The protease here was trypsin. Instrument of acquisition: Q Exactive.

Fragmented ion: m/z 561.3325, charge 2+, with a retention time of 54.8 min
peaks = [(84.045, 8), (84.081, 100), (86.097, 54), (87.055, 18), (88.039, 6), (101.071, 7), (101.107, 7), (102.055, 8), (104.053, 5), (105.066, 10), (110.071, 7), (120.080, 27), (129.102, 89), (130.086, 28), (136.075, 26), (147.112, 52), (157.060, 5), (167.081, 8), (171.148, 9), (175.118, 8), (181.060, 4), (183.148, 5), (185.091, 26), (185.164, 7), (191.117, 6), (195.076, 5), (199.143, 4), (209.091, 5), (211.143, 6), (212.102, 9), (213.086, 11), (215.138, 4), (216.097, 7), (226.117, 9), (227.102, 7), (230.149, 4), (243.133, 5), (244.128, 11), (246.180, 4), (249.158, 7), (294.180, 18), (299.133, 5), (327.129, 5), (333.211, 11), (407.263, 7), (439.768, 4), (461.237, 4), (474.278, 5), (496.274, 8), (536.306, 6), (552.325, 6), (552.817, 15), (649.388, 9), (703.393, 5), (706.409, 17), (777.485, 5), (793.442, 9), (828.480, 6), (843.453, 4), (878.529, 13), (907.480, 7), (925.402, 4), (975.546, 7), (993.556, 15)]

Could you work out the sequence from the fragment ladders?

The precursor has m/z 561.3325 and charge 2+, which gives a neutral mass of 1120.650 Da.

y ions read from the C-terminal end; the starting point is water plus a proton (19.018):
y1 147.112: +128.094 = K
y2 294.180: +147.068 = F
y3 407.263: +113.083 = L/I
y4 536.306: +129.043 = E
y5 649.388: +113.082 = L/I
y6 777.485: +128.097 = K
y7 878.529: +101.044 = T
y8 993.556: +115.027 = D
Whole peptide (MH+) minus the last y ion: 128.10 = K

b ladder (N-terminus first), start = proton (1.007):
b2 244.128: +243.121 = a gap consistent with D + K, or G + W, or R + S
b? 828.480: +584.352 = a gap, not read here
b? 975.546: +147.066 = F
Remaining mass between the last b ion and MH+ - H2O: 128.10 = K

Answer: the peptide is KDTKLELFK, with calculated mass 1120.649 Da. The masses do not tell L from I, so that choice is not read from the ladders.

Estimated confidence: 99%
Interpreted peaks:
y1	147.11
y2	294.18
y3	407.26
y4	536.31
y5	649.39
y6	777.49
y7	878.53
y7^2	439.77
y8	993.56
b2	244.13
b7	828.48
b8	975.55
y1-18	129.10
y1-17	130.09
b2-18	226.12
b2-17	227.10
a1	101.11
precursor-18^2	552.33
precursor-17^2	552.82
imm. E-18	84.05
imm. K-17	84.08
imm. L/I	86.10
imm. D	88.04
imm. E	102.06
imm. F	120.08
Probable co-eluting peptide: DPNSPLYSVK, 2+, precursor 560.29. Ions: b2 213.09, y2 246.18, b3 327.13, y3 333.21, y4 496.27, y6 706.41, y7 793.44, y8 907.48